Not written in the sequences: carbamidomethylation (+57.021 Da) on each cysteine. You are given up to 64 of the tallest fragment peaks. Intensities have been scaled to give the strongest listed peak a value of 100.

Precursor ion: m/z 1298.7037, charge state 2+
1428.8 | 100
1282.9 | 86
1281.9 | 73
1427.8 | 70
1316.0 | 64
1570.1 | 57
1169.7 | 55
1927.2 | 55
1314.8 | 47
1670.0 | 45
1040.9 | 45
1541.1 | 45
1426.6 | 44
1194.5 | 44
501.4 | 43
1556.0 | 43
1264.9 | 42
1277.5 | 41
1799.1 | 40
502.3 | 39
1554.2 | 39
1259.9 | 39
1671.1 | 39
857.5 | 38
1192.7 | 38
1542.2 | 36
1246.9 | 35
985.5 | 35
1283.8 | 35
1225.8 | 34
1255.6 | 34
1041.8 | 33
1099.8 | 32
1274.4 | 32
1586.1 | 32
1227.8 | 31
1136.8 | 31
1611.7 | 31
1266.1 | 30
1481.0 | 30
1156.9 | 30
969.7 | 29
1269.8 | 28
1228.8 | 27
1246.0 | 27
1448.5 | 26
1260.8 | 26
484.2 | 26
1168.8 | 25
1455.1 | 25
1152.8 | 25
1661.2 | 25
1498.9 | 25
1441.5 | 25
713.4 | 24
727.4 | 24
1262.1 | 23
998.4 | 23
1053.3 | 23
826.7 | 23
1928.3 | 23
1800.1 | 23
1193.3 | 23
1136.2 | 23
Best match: LVLSKEGAEQ(+0.98)IISEIQNQLQNLK - strong, 95%
Mods: deamidation on Q10
Molecular formula: C113H194N30O39
Matched intensity: 40%
Bond coverage: 14 of 22
Species: Bacillus subtilis
Measured neutral mass: 2595.393 Da
Order not fixed by the main ion series: L1-V2, S4-E6, N17-L22
Assigned peaks: 727.4 = b7, 826.7 = y14-H2O^2+, 857.5 = y7, 985.5 = y8, 1136.2 = y20^2+, 1152.8 = b11-NH3, 1169.7 = b11, 1192.7 = y21^2+, 1225.8 = b22^2+, 1227.8 = y10, 1228.8 = y10 M+1, 1282.9 = b12, 1283.8 = b12 M+1, 1314.8 = y11, 1427.8 = y12, 1481.0 = b14-H2O, 1498.9 = b14, 1541.1 = y13, 1542.2 = y13 M+1, 1670.0 = y14, 1671.1 = y14 M+1, 1799.1 = y15, 1800.1 = y15 M+1, 1927.2 = y17, 1928.3 = y17 M+1

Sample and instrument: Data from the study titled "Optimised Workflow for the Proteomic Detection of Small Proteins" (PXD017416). Sample organism: Bacillus subtilis subsp. subtilis str. 168. The sample: strain: 168 trp+; material: cells (intracellular proteins); extract: Arg-C digest; method: LTQ Orbitrap Elite, CID. Fragmentation used: CID. Fragment tolerance: 0.5 m/z.